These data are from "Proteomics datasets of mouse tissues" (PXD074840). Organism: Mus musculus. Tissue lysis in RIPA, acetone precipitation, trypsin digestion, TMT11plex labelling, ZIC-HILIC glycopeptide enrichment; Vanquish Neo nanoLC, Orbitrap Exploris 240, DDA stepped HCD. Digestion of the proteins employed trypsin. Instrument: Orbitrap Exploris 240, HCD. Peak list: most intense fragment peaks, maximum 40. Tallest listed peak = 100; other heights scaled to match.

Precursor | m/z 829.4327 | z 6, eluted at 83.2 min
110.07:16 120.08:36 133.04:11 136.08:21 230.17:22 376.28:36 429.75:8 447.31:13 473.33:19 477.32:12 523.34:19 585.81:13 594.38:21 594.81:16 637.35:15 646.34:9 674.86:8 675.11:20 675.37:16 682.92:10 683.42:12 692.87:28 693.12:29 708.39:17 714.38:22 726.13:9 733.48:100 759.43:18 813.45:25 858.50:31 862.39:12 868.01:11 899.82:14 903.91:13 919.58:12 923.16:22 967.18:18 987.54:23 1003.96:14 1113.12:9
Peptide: (tmt)-C(cam)PAGVVPAC(cam)HNSEDTVTISGPQAAVNEFVEQLK(tmt)QEGVFAK(tmt)
Reliability: low, 60%
Labelled peaks:
110.07 immonium H
120.08 immonium F
133.04 immonium C(cam)
230.17 tag ion
376.28 y1
447.31 y2
594.38 y3
682.92 y8 2+
683.42 y8 2+ M+1
714.38 b5
813.45 b6
862.39 b14 2+
868.01 y11 2+
903.91 b15-H2O 2+
1003.96 b17-H2O 2+